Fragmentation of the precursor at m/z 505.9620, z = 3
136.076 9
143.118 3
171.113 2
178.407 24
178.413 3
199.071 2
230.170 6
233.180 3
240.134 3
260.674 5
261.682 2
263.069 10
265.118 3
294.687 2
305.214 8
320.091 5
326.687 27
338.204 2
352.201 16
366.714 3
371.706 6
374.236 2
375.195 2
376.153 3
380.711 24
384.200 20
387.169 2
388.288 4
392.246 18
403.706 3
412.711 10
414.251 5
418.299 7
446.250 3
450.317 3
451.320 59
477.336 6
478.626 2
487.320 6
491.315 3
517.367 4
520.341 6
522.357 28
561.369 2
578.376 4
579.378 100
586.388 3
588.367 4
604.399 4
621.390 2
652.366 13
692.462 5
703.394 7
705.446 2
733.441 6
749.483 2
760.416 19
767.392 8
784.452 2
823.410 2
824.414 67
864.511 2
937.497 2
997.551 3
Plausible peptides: {"(+304.21)-SLM(+15.99)DGLGAK(+304.21)": "secure"}
Modifications: a TMTpro tag on the N-terminus, oxidation on M3 and a TMTpro tag on K9 | Formula: C53[13C]14H116N12[15N]4O20S | Error: +1.2 ppm | Share of listed intensity explained: 61% | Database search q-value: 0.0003 | Protein: Protocadherin Fat 1 (FAT1, Q14517) | Protein positions: 629-637 | Taxon: Homo sapiens | Neutral mass: 1514.864 Da | Order taken from the database: L2-M3
Assigned peaks: 451.32 y1+, 522.36 y2+, 261.68 y2++, 579.38 y3+, 692.46 y4+, 749.48 y5+, 864.51 y6+, 392.25 b1+, 652.37 b3+, 767.39 b4+, 824.41 b5+, 937.50 b6+, 561.37 y3-H2O+, 487.32 b2-H2O+, 588.37 b3-CH4SO+, 703.39 b4-CH4SO+, 760.42 b5-CH4SO+, 477.34 a2+, 143.12 GL-CO internal, 171.11 GL internal, 263.07 M(+15.99)D internal, 320.09 M(+15.99)DG internal, 376.15 LM(+15.99)D internal, 305.21 whole tag

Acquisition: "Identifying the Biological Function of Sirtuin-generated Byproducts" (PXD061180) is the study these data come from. Sample organism: Homo sapiens. Conditions of this sample: strain: HCT116; material: cell lysate; extract: soluble fraction after 48-58 °C heat gradient; multiplexed treatments: water control, O-acetyl-ADP-ribose, ADP-ribose, nicotinamide, NAD, AMP (1 mM each). The protease here was trypsin. Note that the data were acquired on Orbitrap Fusion Lumos with HCD fragmentation.